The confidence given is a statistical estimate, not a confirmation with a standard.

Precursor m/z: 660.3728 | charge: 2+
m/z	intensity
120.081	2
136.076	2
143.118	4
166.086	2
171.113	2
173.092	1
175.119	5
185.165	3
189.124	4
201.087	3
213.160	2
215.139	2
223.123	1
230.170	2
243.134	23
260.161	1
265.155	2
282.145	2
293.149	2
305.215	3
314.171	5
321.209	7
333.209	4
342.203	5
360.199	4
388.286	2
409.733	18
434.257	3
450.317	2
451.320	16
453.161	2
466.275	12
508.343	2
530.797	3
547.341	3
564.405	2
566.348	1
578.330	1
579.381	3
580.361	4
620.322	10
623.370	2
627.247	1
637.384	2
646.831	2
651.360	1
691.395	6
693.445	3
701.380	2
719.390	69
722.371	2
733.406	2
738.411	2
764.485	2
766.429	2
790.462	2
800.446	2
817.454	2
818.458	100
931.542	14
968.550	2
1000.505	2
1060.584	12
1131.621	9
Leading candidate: [TMTpro]-EEGVVLEAVA, probability 99%
Modified residues: a TMTpro tag on the N-terminus; Theoretical neutral mass: 1318.7305 Da; Precursor error: +0.4 ppm; Bond coverage: 7 of 9; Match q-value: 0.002; Protein match: Immunoglobulin superfamily member 8 (Igsf8, Q8R366); Position in protein: 434-443; Protein's organism: Mus musculus; Stretches of unproven order: E2-G3, V9-A10
What each peak is:
m/z 171.113: y2-H2O
m/z 173.092: int EA-CO
m/z 185.165: int VL-CO
m/z 189.124: y2
m/z 201.087: int EA
m/z 213.160: int VL
m/z 215.139: int LE-CO
m/z 243.134: int LE
m/z 260.161: y3
m/z 305.215: tag ion
m/z 314.171: int LEA
m/z 342.203: int VLE
m/z 434.257: b1
m/z 620.322: b3
m/z 691.395: a4
m/z 701.380: b4-H2O
m/z 719.390: b4
m/z 790.462: a5
m/z 800.446: b5-H2O
m/z 818.458: b5
m/z 931.542: b6
m/z 1060.584: b7
m/z 1131.621: b8

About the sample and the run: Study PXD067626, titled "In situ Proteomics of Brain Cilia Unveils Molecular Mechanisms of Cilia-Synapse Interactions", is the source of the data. The sample was sourced from Mus musculus. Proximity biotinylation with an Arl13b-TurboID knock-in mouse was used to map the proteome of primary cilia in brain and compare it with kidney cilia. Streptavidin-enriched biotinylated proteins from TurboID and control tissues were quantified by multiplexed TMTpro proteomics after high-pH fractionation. Conditions of this sample: extract: streptavidin-enriched biotinylated proteins; fraction: fraction 1. Digestion protease: trypsin. Which fragmentation method? HCD.